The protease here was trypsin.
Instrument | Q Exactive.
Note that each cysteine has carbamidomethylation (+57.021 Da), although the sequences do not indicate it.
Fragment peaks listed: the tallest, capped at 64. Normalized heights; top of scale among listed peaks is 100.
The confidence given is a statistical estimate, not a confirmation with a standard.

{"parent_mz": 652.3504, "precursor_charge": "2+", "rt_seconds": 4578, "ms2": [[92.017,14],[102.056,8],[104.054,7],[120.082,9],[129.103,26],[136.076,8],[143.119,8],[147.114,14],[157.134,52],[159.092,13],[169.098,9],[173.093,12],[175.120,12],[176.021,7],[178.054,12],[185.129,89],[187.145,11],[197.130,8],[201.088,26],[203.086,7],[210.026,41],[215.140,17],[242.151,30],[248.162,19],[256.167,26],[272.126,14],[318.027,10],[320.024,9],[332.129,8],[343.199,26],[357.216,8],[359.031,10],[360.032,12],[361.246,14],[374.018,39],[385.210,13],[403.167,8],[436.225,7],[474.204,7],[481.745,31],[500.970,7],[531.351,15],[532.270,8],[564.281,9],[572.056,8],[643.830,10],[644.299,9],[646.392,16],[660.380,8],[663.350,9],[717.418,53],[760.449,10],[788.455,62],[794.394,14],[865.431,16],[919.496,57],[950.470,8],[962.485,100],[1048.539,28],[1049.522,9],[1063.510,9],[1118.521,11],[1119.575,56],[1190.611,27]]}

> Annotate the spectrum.
185.129 b2, 788.455 y8, 919.496 y9, 1119.575 y11, 717.418 y7, 157.134 a2, 1048.539 y10, 1190.611 y12, 129.103 y1-H2O, 201.088 int(AE), 256.167 b3, 248.162 y2, 215.140 int(IT), 531.351 y5, 147.114 y1, 361.246 y3, 272.126 int(AAE), 385.210 b4, 173.093 int(AE-CO), 187.145 int(IT-CO), 102.056 imm. E, 197.130 int(IT-H2O), 332.129 int(AEM), 403.167 int(AAEM), 357.216 a4, 104.054 imm. M, 203.086 int(MA)

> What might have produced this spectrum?
IAAEMAGEGLITK
Est. probability: 0.99
Probably mixed in: GALTPAMVQSMAK, charge 2, m/z 652.84; its peaks: 242.151 b3, 343.199 b4, 436.225 y4, 564.281 y5, 663.350 y6, 794.394 y7, 865.431 y8, 962.485 y9